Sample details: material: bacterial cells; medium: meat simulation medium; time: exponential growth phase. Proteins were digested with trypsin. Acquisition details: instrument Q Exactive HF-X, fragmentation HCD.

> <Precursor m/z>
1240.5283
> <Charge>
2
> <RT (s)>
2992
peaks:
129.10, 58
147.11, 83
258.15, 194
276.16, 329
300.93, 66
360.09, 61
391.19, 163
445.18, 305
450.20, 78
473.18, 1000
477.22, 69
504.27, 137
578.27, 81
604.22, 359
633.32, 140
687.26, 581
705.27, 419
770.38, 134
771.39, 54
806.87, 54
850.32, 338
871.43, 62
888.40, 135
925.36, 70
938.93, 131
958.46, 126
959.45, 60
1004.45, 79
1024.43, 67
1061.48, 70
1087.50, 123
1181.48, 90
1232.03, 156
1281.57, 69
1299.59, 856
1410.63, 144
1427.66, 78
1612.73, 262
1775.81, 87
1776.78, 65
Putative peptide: C[Pyro-carbamidomethyl]TDLMTYGQQPDESTHELDEK - likely, 70%; or something unlisted - long shot, 30%
Neutral mass: 2479.042 Da
Annotated peaks: {"129.10": "y1-H2O", "147.11": "y1", "258.15": "y2-H2O", "276.16": "y2", "360.09": "b3", "391.19": "y3", "445.18": "a4", "450.20": "internal TYGQ", "473.18": "b4", "477.22": "internal YGQQ", "504.27": "y4", "604.22": "b5", "633.32": "y5", "687.26": "b6-H2O", "705.27": "b6", "770.38": "y6", "806.87": "y14(2+)", "850.32": "b7-H2O", "871.43": "y7", "888.40": "y15(2+)", "925.36": "b8", "938.93": "y16(2+)", "958.46": "y8", "1004.45": "y17(2+)", "1087.50": "y9", "1181.48": "b10", "1232.03": "prec-NH3(2+)", "1281.57": "y11-H2O", "1299.59": "y11", "1410.63": "y12-NH3", "1427.66": "y12", "1612.73": "y14", "1775.81": "y15"}